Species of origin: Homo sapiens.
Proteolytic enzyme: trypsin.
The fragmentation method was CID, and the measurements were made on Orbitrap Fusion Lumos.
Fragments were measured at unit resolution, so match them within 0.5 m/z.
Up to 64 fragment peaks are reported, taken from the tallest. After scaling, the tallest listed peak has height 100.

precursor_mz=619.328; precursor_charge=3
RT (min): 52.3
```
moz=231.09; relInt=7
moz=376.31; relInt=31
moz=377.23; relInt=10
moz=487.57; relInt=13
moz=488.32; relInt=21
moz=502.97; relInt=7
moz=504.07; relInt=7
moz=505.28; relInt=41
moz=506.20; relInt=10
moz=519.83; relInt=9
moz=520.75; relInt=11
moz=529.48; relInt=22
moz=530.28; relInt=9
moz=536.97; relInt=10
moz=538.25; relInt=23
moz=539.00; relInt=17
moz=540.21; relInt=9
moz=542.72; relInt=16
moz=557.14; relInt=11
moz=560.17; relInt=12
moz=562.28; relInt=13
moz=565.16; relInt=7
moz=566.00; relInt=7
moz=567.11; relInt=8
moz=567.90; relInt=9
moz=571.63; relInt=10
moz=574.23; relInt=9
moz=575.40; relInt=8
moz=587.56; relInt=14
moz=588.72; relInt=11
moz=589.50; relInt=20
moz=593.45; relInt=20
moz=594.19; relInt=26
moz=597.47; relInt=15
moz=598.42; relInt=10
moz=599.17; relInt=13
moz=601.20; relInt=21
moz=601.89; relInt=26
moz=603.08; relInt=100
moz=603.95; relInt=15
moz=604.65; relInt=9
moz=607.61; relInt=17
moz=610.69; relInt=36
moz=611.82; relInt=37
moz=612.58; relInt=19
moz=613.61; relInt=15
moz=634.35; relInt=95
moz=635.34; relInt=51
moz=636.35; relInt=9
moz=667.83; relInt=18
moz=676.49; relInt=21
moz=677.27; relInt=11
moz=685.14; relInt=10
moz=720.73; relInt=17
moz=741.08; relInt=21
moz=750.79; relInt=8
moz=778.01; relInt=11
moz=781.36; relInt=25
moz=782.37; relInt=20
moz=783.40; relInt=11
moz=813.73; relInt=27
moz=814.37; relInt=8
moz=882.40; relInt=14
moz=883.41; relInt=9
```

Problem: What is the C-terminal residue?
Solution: K (lysine).

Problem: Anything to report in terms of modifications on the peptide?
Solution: Yes, it is modified: a TMT 6/10/11-plex tag on K7 and a TMT 6/10/11-plex tag on K12.

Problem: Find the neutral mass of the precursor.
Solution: Take the m/z, subtract 1.00728, multiply what remains by 3, and you get 1854.962 Da.

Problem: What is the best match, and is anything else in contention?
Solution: {"TEADAEK(+229.16)TFEEK(+229.16)": "near certain, 99%"}

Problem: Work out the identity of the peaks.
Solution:
231.09 b2
376.31 y1
377.23 y1 iso1
505.28 y2
506.20 y2 iso1
538.25 b8++
603.08 b9-H2O++
611.82 b9++
634.35 y3
635.34 y3 iso1
685.14 y7++
741.08 b11++
778.01 y9++
781.36 y4
813.73 y10++
882.40 y5
883.41 y5 iso1

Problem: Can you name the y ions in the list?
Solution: y1, y2, y3, y4, y5, y7, y9 and y10.

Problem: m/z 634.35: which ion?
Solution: At m/z 634.35 the ion is y3, which denotes the last 3 residues (EEK), charge 1+.

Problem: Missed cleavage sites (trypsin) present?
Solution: The chain stayed uncut after K7, which makes 1.